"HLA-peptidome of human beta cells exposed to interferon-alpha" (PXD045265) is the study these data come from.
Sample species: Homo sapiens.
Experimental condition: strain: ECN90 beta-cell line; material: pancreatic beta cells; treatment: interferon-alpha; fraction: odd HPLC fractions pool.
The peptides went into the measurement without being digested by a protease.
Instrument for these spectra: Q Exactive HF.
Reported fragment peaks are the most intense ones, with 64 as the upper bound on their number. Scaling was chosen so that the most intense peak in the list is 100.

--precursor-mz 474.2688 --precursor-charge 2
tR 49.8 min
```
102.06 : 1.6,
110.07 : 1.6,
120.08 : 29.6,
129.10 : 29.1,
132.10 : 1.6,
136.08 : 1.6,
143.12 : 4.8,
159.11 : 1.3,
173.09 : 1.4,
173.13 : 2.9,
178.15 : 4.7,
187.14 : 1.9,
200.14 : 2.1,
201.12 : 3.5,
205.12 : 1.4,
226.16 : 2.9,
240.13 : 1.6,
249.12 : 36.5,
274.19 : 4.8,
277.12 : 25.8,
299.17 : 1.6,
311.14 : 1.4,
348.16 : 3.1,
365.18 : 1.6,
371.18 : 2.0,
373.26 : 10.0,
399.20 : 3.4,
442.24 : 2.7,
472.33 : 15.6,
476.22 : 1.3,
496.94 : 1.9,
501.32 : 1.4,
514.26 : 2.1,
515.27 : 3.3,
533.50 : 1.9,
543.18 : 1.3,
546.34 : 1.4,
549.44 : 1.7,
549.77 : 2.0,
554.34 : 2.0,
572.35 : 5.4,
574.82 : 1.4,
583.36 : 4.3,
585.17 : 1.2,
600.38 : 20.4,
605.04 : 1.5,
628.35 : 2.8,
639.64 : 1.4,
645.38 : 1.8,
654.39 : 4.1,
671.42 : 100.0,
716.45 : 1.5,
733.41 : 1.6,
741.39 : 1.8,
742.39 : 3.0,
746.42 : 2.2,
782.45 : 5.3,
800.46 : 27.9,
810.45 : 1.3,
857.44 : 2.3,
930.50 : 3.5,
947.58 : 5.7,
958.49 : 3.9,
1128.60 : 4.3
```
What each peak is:
- y2, 274.19
- y3, 373.26
- y4, 472.33
- y5, 600.38
- y6, 671.42
- y7, 800.46
- b2, 277.12
- b3, 348.16
- b4, 476.22
- y5-17, 583.36
- y6-17, 654.39
- y7-18, 782.45
- a2, 249.12
- int(AQV), 299.17
- Imm-E, 102.06
- Imm-F, 120.08
Plausible peptides: {"FEAQVVRV": "almost certain"}
Mods: none; Elemental formula: C43H70N12O12; Calculated mass: 946.5236 Da; Precursor error: -0.6 ppm; Share of listed intensity explained: 68%; Bonds covered: 6 of 7; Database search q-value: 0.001; Source protein: E3 ubiquitin-protein ligase UHRF1 (UHRF1, Q96T88); Organism: Homo sapiens; Neutral mass: 946.523 Da